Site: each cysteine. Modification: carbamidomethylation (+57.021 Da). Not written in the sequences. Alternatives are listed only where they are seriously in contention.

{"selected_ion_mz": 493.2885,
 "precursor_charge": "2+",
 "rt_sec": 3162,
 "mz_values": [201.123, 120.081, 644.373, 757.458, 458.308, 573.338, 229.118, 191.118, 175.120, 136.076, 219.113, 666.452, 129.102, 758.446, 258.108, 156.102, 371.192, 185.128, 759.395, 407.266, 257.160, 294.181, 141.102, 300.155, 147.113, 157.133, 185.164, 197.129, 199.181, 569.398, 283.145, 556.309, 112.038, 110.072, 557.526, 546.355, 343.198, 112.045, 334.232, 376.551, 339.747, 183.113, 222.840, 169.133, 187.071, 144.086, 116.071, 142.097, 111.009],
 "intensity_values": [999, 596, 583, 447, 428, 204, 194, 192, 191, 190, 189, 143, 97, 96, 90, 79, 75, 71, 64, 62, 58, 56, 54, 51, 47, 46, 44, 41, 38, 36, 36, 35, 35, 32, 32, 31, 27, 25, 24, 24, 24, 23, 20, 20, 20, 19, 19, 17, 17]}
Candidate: DIIADALVR
Estimated probability: 0.99
Alternative assignments: none close
Precursor mass error: +2.1 ppm | Share of listed intensity explained: 59% | Protein match: Adenylate/guanylate cyclase catalytic (TPE_1197, S5ZM77) | Precursor neutral mass: 984.562 Da
Peaks accounted for:
201.123: a2
644.373: y6
757.458: y7
458.308: y4
573.338: y5
229.118: b2
175.120: y1
258.108: internal ADA
371.192: internal IADA
185.128: internal IA
257.160: y2-NH3
300.155: internal IAD
157.133: internal IA-CO
556.309: y5-NH3
187.071: internal AD

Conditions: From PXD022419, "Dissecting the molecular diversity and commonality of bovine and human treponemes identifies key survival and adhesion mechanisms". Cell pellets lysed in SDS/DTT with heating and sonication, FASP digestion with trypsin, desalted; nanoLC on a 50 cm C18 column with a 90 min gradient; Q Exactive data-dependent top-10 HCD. Sample details: organism: Treponema pedis; material: cell pellet. Proteins were cut into peptides with trypsin. Recorded on Q Exactive.